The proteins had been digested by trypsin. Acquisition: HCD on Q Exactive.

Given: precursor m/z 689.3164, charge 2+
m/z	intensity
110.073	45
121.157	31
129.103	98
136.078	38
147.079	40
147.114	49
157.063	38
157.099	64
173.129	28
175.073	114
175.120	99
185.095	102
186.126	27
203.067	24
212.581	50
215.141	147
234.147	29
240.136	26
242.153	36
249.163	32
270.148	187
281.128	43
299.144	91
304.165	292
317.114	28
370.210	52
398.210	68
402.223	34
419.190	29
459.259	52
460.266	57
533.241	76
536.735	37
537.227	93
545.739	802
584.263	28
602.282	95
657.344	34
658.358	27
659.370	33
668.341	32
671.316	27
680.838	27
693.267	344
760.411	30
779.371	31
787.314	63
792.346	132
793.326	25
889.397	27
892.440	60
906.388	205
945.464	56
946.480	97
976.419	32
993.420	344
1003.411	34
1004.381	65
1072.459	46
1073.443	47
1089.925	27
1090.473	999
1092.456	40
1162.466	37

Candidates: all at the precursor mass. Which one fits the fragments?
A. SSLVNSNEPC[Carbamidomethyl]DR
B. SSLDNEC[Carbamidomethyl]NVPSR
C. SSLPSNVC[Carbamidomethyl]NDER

C - SSLPSNVC[Carbamidomethyl]NDER.

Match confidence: 99%
Fragment ions: y1 = 175.120 | y2 = 304.165 | y3 = 419.190 | y4 = 533.241 | y5 = 693.267 | y6 = 792.346 | y7 = 906.388 | y8 = 993.420 | y9 = 1090.473 | y9^2 = 545.739 | y10^2 = 602.282 | b2 = 175.073 | y9-H2O = 1072.459 | y9-NH3 = 1073.443 | y9-H2O^2 = 536.735 | y9-NH3^2 = 537.227 | b2-H2O = 157.063 | b3-H2O = 270.148 | b7-NH3 = 668.341 | a2 = 147.079 | int(PS-CO) = 157.099 | int(PS) = 185.095 | int(PSNV) = 398.210